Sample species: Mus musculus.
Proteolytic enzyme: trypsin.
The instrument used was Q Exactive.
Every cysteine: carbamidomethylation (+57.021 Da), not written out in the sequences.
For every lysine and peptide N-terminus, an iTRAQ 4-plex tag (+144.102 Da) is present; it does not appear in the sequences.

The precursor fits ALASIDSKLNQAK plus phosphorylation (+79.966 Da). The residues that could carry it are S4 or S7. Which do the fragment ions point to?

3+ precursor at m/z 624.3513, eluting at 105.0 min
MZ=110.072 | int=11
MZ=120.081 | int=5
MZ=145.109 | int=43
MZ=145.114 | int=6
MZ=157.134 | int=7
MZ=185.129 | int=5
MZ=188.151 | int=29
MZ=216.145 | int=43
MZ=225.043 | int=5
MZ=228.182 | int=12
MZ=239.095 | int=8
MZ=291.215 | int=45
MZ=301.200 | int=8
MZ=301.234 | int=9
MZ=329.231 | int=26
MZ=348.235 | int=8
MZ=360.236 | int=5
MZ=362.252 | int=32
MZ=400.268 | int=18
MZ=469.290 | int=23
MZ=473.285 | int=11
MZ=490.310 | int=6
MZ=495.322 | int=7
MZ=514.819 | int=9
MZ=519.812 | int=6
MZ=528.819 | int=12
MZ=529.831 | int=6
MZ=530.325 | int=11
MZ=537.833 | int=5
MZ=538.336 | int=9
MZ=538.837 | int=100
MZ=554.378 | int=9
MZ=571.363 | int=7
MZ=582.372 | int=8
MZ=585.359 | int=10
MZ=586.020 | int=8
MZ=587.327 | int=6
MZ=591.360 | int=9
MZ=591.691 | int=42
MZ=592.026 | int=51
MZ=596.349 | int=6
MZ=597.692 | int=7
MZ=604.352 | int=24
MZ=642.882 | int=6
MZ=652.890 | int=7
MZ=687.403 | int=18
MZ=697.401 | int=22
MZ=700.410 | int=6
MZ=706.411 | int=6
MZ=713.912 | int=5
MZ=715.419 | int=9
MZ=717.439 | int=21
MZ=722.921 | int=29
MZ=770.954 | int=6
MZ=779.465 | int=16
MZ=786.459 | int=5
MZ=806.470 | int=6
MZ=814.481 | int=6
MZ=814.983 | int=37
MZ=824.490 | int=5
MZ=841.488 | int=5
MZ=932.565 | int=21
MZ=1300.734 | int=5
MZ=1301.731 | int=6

The residue carrying it is S4: ALAS[Phospho]IDSKLNQAK. The ions y(7)^2 at 538.837, y(8)^2 at 596.349 and y(9)^2 at 652.890 fit S4 and not S7.

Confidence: 0.99
Ion assignments:
291.215: y(1)
362.252: y(2)
490.310: y(3)
604.352: y(4)
717.439: y(5)
495.322: y(6)^2
538.837: y(7)^2
596.349: y(8)^2
652.890: y(9)^2
216.145: b(1)
329.231: b(2)
400.268: b(3)
473.285: y(3)-17
587.327: y(4)-17
700.410: y(5)-17
529.831: y(7)-18^2
530.325: y(7)-17^2
687.403: y(10)-98^2
722.921: y(11)-98^2
779.465: y(12)-98^2
469.290: b(4)-98
582.372: b(5)-98
697.401: b(6)-98
528.819: b(8)-98^2
585.359: b(9)-98^2
706.411: b(11)-98^2
188.151: a(1)
301.234: a(2)
591.691: precursor-98^3
157.134: int. LA-28
185.129: int. LA
360.236: int. SK
145.109: cleaved tag
592.026: precursor-98^3 13C